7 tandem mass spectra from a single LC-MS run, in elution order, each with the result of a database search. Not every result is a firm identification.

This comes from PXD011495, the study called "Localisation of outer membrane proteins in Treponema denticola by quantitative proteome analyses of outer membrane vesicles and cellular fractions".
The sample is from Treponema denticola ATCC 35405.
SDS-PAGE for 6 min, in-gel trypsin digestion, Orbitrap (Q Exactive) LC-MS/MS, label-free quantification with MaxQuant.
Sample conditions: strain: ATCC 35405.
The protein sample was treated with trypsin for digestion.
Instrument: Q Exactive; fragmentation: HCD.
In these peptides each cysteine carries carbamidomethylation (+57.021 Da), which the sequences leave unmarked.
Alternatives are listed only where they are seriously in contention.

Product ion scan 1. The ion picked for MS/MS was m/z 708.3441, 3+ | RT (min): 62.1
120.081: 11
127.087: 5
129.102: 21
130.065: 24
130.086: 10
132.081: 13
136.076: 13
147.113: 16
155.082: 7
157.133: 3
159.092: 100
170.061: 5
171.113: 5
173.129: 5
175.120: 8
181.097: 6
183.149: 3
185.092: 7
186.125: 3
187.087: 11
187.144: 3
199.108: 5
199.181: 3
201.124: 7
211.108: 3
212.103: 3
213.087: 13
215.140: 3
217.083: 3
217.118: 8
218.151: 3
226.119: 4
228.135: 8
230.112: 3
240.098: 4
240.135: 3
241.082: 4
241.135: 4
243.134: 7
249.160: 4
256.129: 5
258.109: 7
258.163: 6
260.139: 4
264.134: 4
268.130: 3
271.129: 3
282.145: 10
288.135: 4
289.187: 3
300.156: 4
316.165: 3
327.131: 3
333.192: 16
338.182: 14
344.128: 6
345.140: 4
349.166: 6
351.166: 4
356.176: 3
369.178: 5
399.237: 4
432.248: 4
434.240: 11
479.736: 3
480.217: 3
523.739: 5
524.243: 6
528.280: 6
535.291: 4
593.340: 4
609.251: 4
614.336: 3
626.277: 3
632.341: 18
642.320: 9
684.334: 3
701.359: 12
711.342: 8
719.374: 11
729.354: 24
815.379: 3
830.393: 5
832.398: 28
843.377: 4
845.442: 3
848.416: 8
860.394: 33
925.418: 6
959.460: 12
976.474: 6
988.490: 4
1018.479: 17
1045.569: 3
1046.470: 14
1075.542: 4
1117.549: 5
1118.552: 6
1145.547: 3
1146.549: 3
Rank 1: RLEENSMWVQESPTTWK at M+2
Conf.: 0.99
Other candidates: none in contention
Elemental formula: C93H141N25O30S; Calculated monoisotopic mass: 2119.9997 Da; Protein's organism: Treponema denticola; Measured neutral mass: 2122.010 Da (M+2 peak)
Ion assignments:
mz,ion
159.09,Imm-W
860.39,b7
832.40,a7
729.35,b6
129.10,y1-H2O
632.34,y5
1018.48,a8
147.11,y1
333.19,y2
1046.47,b8
701.36,y6-H2O
719.37,y6
434.24,y3
282.15,internal PTT-H2O
130.09,y1-NH3
642.32,b5
228.14,internal VQ
711.34,b6-H2O
848.42,y7
185.09,internal SP
243.13,internal LE
258.11,internal QE
181.10,internal PT-H2O
1118.55,a9 M+1
976.47,y8
524.24,b8++ M+1
528.28,b4
1117.55,a9
171.11,internal PT-CO
256.13,b4-NH3++
127.09,b2-NH3++
523.74,b8++
199.11,internal PT
1075.54,y9
300.16,internal PTT
288.14,internal TW
260.14,internal TW-CO
399.24,b3
345.14,internal QES
240.10,internal QE-H2O
535.29,y4
614.34,y5-H2O
1146.55,b9 M+1
215.14,internal LE-CO
327.13,internal QES-H2O
479.74,y8-H2O++
356.18,b6-H2O++
217.08,internal ES
316.17,y2-NH3
230.11,internal QE-CO
1145.55,b9

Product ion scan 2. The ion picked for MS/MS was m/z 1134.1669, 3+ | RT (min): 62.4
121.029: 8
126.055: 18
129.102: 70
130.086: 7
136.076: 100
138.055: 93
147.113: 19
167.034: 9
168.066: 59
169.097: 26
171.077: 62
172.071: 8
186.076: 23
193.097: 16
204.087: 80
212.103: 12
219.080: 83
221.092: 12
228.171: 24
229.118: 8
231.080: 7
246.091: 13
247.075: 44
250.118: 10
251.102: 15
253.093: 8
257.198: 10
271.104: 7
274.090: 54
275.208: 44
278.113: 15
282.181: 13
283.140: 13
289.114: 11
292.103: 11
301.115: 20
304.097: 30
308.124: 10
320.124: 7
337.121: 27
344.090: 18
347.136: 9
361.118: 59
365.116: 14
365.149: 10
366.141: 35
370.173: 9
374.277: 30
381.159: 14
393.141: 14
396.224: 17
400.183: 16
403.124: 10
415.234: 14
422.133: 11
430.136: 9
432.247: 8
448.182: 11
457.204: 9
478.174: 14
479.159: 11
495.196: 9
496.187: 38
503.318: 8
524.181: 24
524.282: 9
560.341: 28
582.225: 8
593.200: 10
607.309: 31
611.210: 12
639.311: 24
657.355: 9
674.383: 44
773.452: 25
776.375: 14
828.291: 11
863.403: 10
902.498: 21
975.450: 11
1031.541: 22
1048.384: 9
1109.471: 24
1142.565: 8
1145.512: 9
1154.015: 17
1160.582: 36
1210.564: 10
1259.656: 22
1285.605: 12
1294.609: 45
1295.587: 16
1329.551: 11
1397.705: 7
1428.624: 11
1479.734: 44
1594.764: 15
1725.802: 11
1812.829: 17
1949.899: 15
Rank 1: DMGGYSSNPAINQDHSMDGYVEEEVNGEVKK at M+1
Conf.: 0.98
Other candidates: none in contention
Elemental formula: C141H215N39O55S2; Calculated monoisotopic mass: 3398.4667 Da; Protein's organism: Treponema denticola; Measured neutral mass: 3399.479 Da (M+1 peak)
Ion assignments:
mz,ion
136.08,Imm-Y
219.08,a2
129.10,y1-H2O
361.12,b4
1294.61,y23++
275.21,y2
247.08,b2
674.38,y6
1479.73,y13
496.19,a5
1160.58,y10
304.10,b3
374.28,y3
560.34,y5
169.10,internal PA
773.45,y7
524.18,b5
228.17,internal VK
639.31,internal PAINQD
1031.54,y9
1259.66,y11
902.50,y8
301.12,internal NGE
147.11,y1
396.22,internal NPAI
1812.83,y16
1154.02,y20++
400.18,internal EVNG
193.10,internal GY-CO
1949.90,y17
1594.76,y14
278.11,internal GGY
251.10,internal YS
246.09,internal MGG
283.14,internal NPA
282.18,internal PAI
611.21,b6
221.09,internal GY
1285.61,y23-H2O++
212.10,internal NP
289.11,internal SSN
975.45,y17++
1725.80,y15
257.20,y2-H2O
863.40,y15++
365.15,internal GGYS
1210.56,y21++
593.20,b6-H2O
308.12,internal GYS
370.17,internal SNPA
524.28,internal PAINQ
657.36,y6-NH3
495.20,internal NQDH
229.12,internal VE
253.09,internal DH
1142.57,y10-H2O
172.07,internal NG
503.32,y4
130.09,y1-NH3
271.10,internal SSN-H2O

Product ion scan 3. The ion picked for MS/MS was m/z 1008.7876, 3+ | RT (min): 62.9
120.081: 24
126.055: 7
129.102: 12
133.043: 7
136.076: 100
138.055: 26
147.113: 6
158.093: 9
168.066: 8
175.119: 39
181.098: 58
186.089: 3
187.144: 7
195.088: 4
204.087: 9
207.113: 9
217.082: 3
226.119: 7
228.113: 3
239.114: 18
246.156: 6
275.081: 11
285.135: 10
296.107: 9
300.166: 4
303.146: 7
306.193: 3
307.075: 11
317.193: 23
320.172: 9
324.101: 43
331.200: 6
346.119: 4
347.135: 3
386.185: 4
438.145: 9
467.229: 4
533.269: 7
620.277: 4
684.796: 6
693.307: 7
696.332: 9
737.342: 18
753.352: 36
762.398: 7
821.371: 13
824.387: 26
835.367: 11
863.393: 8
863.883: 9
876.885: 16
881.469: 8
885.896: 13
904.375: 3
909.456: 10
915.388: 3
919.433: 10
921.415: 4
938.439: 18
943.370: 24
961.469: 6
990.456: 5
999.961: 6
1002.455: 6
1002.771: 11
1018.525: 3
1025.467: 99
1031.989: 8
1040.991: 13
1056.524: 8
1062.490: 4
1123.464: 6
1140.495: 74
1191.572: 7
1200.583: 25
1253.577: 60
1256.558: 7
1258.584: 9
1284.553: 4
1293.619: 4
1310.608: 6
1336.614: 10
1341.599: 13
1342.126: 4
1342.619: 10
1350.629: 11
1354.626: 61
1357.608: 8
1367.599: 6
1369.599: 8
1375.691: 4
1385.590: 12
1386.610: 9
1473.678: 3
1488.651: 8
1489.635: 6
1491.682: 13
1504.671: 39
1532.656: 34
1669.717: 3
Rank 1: YCNADYRPPFTFHTIDSNAGYSEAAR at M+1
Conf.: 0.99
Other candidates: none in contention
Elemental formula: C133H187N37O43S; Calculated monoisotopic mass: 3022.3304 Da; Protein's organism: Treponema denticola; Measured neutral mass: 3023.341 Da (M+1 peak)
Ion assignments:
mz,ion
136.08,Imm-Y
1025.47,y10
1140.50,y11
1354.63,y13
1253.58,y12
324.10,b2
1504.67,a12
175.12,y1
753.35,y7
1532.66,b12
824.39,y8
1200.58,y21++
120.08,Imm-F
943.37,b7
317.19,y3
938.44,y9
737.34,y14-H2O++
239.11,internal HT
876.89,b14-H2O++
1491.68,y14
1040.99,y19++
885.90,b14++
1385.59,b11
1350.63,y24++
1002.77,prec-NH3+++
275.08,internal CN
835.37,b13++
285.14,internal FH
1342.62,y24-NH3++ M+1
1336.61,y13-H2O
158.09,y1-NH3
320.17,internal YR
438.15,b3
296.11,a2
696.33,y6
1357.61,a11
1031.99,y19-H2O++
1191.57,y21-H2O++
693.31,b11++
533.27,y5
133.04,Imm-C(cam)
1256.56,a10
1002.46,prec-H2O+++
246.16,y2
1123.46,y11-NH3
1342.13,y24-NH3++
300.17,y3-NH3
921.42,y9-NH3
1284.55,b10
346.12,internal CNA
467.23,internal HTID
386.19,internal TFH
217.08,internal SE
1669.72,b13
186.09,internal NA
1473.68,y14-H2O

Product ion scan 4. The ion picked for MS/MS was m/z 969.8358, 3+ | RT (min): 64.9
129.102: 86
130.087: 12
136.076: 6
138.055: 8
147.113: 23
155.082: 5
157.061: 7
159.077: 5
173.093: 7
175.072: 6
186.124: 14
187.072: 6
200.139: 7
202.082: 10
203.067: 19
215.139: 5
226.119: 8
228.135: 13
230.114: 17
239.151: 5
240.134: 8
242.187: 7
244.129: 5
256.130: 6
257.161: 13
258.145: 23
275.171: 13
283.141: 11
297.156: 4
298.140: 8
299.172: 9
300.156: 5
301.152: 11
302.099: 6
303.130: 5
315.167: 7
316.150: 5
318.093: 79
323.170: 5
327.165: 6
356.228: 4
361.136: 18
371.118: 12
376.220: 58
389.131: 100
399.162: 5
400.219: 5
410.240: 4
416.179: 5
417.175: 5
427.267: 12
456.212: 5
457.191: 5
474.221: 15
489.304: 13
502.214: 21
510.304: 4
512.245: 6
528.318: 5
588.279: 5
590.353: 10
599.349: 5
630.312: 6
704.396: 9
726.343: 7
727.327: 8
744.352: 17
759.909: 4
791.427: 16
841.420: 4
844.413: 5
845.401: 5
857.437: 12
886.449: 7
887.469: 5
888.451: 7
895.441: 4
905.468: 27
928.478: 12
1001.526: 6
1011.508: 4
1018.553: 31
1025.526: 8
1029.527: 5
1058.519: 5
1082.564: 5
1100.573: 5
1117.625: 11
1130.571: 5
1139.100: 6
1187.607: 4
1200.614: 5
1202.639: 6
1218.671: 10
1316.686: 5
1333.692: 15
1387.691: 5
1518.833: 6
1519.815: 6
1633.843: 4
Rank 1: SDDAIKNLATATADGKDTVLNSNTITQK at M+2
Conf.: 0.99
Other candidates: none in contention
Elemental formula: C120H205N35O48; Calculated monoisotopic mass: 2904.4676 Da; Protein's organism: Treponema denticola; Measured neutral mass: 2906.486 Da (M+2 peak)
Ion assignments:
mz,ion
389.13,b4
129.10,y1-H2O
318.09,b3
376.22,y3
1018.55,y9
905.47,y8
147.11,y1
258.15,y2-NH3
502.21,b5
203.07,b2
361.14,a4
230.11,internal TQ
744.35,b7
791.43,y7
1333.69,y12
474.22,a5
186.12,internal GK
228.14,internal NL
257.16,y2-H2O
275.17,y2
489.30,y4
130.09,y1-NH3
857.44,b8
928.48,b9
371.12,b4-H2O
427.27,internal AIKN
301.15,internal DGK
1117.63,y10
1218.67,y11
202.08,internal NS
590.35,y5
299.17,internal NLA
704.40,y6
727.33,b7-NH3
298.14,internal DTV-H2O
315.17,internal LNS
242.19,internal IK
173.09,internal AT
200.14,internal NL-CO
726.34,b7-H2O
888.45,y8-NH3
187.07,internal DA
630.31,b6
1202.64,y23++
175.07,a2
1001.53,y9-NH3
1518.83,y14
302.10,internal DDA
1029.53,b10
844.41,b17++
1316.69,y12-NH3
155.08,internal AT-H2O
887.47,y8-H2O
244.13,internal KD
215.14,internal TI
159.08,internal DA-CO
316.15,internal DTV
303.13,internal SNT
1100.57,b11
417.18,internal NSNT
300.16,internal DAI
400.22,internal NLAT
416.18,internal DGKD
1011.51,b10-H2O
297.16,internal LNS-H2O
356.23,internal IKN
1633.84,y15
759.91,y14++

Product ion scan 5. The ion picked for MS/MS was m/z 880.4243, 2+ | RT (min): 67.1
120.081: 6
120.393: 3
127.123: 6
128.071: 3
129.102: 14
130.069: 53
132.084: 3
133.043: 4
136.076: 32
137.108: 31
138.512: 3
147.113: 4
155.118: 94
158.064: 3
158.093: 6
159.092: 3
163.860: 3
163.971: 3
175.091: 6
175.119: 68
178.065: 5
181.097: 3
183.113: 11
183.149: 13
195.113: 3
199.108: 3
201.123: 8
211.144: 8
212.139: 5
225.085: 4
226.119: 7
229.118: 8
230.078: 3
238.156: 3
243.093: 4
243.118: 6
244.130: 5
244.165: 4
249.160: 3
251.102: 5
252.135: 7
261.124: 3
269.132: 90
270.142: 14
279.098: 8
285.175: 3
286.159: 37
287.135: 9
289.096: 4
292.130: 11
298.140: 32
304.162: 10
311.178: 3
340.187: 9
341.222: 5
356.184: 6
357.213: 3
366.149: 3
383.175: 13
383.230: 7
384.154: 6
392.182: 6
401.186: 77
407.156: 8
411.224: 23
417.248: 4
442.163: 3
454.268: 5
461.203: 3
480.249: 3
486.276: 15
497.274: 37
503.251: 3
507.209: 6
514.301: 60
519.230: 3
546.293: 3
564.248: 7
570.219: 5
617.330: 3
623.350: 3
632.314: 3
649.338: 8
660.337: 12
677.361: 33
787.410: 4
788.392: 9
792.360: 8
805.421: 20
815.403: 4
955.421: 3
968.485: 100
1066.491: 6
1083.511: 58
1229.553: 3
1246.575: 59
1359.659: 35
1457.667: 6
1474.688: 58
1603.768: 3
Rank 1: (+26)-MKDLYDYQYPIER
Conf.: 0.75
Other candidates: none in contention
Measured neutral mass: 1758.834 Da
Ion assignments:
mz,ion
968.49,y7
269.13,b2-NH3
401.19,b3
175.12,y1
514.30,y4
1246.58,y9
1083.51,y8
1474.69,y11
130.07,a1
286.16,b2
497.27,y4-NH3
1359.66,y10
677.36,y5
136.08,Imm-Y
805.42,y6
383.18,b3-H2O
183.15,internal PI-CO
660.34,y5-NH3
292.13,internal YQ
304.16,y2
287.14,y2-NH3
788.39,y6-NH3
340.19,internal PIE
211.14,internal PI
792.36,b6
201.12,internal DL-CO
279.10,internal YD
229.12,internal DL
407.16,internal DYQ
158.09,y1-NH3
392.18,internal DLY
507.21,internal DLYD
1066.49,y8-NH3
1457.67,y11-NH3
244.13,internal KD
570.22,internal YDYQ
251.10,internal YD-CO
787.41,y6-H2O
417.25,y3
442.16,internal YDY
261.12,internal YP
357.21,internal KDL
1229.55,y9-NH3
955.42,b7
158.06,b1
503.25,internal YPIE

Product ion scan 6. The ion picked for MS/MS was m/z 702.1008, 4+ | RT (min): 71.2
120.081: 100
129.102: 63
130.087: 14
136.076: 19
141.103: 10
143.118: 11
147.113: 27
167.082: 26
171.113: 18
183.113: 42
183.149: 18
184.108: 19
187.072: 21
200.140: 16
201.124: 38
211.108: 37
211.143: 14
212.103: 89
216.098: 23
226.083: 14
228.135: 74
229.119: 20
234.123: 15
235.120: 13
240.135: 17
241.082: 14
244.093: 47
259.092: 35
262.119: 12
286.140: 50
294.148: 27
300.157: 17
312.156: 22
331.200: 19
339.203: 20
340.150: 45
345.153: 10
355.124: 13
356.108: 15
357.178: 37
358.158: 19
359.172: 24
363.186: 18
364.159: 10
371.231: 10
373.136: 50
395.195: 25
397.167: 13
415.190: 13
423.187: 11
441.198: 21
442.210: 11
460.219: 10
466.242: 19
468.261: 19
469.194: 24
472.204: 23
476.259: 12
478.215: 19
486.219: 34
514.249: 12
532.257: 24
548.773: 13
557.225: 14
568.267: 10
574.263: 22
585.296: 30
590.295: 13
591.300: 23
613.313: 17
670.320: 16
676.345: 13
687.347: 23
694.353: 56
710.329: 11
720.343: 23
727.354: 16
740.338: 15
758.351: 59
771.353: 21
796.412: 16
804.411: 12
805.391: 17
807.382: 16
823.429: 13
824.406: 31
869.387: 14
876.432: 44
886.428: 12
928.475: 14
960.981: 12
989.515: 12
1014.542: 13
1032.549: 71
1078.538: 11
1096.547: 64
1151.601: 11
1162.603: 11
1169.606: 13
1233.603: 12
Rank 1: LNEEVADLPNFTNIHPLQPEHTM(ox)K at M+2
Conf.: 0.95
Other candidates: none in contention
Elemental formula: C123H191N33O40S; Calculated monoisotopic mass: 2802.3647 Da; Protein's organism: Treponema denticola; Measured neutral mass: 2804.374 Da (M+2 peak)
Ion assignments:
mz,ion
120.08,Imm-F
228.14,b2
1032.55,y9-CH4SO
1096.55,y9
129.10,y1-H2O
758.35,y6
694.35,y6-CH4SO
373.14,internal NEE
286.14,internal VAD
340.15,b3-NH3
211.11,b2-NH3
357.18,b3
486.22,b4
294.15,y2
147.11,y1
395.20,y3
359.17,internal PNF
469.19,b4-NH3
532.26,y4
687.35,internal PNFTNI
472.20,internal NEEV
574.26,internal PNFTN
771.35,b7
339.20,internal PLQ
466.24,internal TNIH
468.26,y4-CH4SO
358.16,internal EEV
331.20,y3-CH4SO
300.16,internal EVA
200.14,a2
740.34,y6-H2O
130.09,y1-NH3
869.39,y7-NH3
355.12,internal NEE-H2O
548.77,y9++
1169.61,y10-CH4SO
476.26,internal HPLQ
886.43,b23+++
514.25,y4-H2O
1233.60,y10
1078.54,y9-H2O
568.27,b5-NH3
460.22,internal PNFT
364.16,internal PEH

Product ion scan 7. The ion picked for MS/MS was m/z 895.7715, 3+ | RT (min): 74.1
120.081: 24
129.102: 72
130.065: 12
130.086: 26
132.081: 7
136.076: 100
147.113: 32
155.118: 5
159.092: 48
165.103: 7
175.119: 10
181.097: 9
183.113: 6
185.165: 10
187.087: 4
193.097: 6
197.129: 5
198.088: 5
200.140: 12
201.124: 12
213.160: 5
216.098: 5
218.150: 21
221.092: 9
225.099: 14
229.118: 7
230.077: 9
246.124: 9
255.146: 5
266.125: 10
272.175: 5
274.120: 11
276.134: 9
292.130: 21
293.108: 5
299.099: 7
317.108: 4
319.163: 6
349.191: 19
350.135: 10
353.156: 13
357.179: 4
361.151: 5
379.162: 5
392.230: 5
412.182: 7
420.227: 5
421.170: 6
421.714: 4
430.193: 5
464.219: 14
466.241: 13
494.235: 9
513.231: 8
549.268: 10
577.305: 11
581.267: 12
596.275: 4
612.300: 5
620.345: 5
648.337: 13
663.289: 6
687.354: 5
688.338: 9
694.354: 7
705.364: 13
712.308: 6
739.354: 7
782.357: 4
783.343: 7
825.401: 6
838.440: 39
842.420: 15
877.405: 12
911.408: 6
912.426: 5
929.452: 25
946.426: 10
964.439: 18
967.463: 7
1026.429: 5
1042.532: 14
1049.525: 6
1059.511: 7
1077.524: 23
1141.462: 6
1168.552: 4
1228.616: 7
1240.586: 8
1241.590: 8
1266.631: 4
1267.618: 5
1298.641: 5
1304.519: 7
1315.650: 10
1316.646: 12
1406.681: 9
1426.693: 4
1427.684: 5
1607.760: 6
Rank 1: KAGYEVNDSIYQSWLSHQIDMAK at M+2
Conf.: 0.95
Other candidates: none in contention
Elemental formula: C119H179N31O38S; Calculated monoisotopic mass: 2682.2748 Da; Protein's organism: Treponema denticola; Measured neutral mass: 2684.293 Da (M+2 peak)
Ion assignments:
mz,ion
136.08,Imm-Y
129.10,y1-H2O
159.09,Imm-W
147.11,y1
130.09,y1-NH3
929.45,y8
120.08,b3-H2O++
1077.52,b10
218.15,y2
292.13,internal YQ
349.19,y3
964.44,b9
842.42,y7
1042.53,y9
225.10,internal SH
464.22,y4
353.16,internal SHQ
705.36,y6
648.34,b6
466.24,internal LSHQ
201.12,y2-NH3
1316.65,y11 M+1
200.14,b2
877.41,b8
274.12,internal SW
577.31,y5
266.13,internal HQ
946.43,b9-H2O
549.27,b5
350.14,internal GYE
1315.65,y11
688.34,y6-NH3
246.12,internal SW-CO
221.09,internal GY
494.24,internal HQID
230.08,internal ND
1241.59,b11 M+1
1240.59,b11
1059.51,b10-H2O
1228.62,y10
299.10,internal NDS-H2O
229.12,internal EV
193.10,internal GY-CO
183.11,b2-NH3
1049.53,a10
421.17,internal AGYE
825.40,y7-NH3
430.19,internal NDSI
198.09,internal QS-H2O
620.35,a6
361.15,internal YQS-H2O
1427.68,y12-NH3 M+1
420.23,b4
379.16,internal YQS
216.10,internal QS
392.23,a4
687.35,y6-H2O
912.43,y8-NH3
357.18,internal QID
421.71,y7++
317.11,internal NDS
1426.69,y12-NH3